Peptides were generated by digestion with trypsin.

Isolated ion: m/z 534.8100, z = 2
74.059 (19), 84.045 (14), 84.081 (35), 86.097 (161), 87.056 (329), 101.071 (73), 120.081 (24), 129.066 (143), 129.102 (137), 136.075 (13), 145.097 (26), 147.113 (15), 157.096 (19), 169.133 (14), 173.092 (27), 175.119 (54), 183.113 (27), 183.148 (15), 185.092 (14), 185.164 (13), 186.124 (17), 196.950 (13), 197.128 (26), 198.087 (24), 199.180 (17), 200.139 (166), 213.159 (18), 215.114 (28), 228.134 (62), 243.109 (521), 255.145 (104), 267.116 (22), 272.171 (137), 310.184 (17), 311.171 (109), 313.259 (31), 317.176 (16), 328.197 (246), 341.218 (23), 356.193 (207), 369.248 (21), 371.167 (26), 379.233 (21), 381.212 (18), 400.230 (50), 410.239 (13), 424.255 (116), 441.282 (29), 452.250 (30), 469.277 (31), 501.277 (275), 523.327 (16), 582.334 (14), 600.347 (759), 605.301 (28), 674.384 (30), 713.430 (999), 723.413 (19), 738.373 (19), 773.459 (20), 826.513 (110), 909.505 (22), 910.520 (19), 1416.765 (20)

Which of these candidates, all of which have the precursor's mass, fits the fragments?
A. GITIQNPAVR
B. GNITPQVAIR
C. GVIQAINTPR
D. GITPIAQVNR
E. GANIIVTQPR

E fits best.

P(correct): 99%
Marked peaks: 713.43 y6; 600.35 y5; 243.11 b3; 87.06 Imm-N; 501.28 y4; 328.20 a4; 356.19 b4; 200.14 NI-CO internal; 86.10 Imm-L/I; 129.07 b2; 272.17 y2; 826.51 y7; 255.15 y2-NH3; 101.07 a2; 228.13 NI internal; 175.12 y1; 400.23 y3; 469.28 b5; 452.25 b5-NH3; 441.28 a5; 215.11 a3; 341.22 NII internal; 74.06 Imm-T; 213.16 IV internal; 582.33 y5-H2O; 84.05 Imm-Q-NH3; 185.16 IV-CO internal